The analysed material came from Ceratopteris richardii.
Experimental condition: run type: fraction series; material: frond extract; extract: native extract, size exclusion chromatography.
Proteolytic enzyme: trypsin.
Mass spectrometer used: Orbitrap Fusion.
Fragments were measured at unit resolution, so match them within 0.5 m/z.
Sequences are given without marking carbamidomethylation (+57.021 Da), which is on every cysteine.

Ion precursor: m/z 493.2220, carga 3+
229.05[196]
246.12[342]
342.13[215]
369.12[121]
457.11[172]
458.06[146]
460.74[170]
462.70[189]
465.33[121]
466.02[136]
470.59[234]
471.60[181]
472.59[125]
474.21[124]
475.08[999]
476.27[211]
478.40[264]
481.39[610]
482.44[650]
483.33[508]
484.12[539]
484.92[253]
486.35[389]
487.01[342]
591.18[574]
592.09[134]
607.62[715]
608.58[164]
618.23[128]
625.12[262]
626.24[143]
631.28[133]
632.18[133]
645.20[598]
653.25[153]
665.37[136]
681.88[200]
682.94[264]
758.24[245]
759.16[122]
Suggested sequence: YDSM(+15.99)LGTFDADVK (0.90)
Modifications: oxidation on M4
Mass error: -0.1 ppm
Intensity explained: 5%
Cleavages seen: 2 of 12
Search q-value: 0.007
Stretches of unproven order: Y1-G6, T7-D11, V12-K13
Marked peaks: 246.12 = y2; 342.13 = b6^2+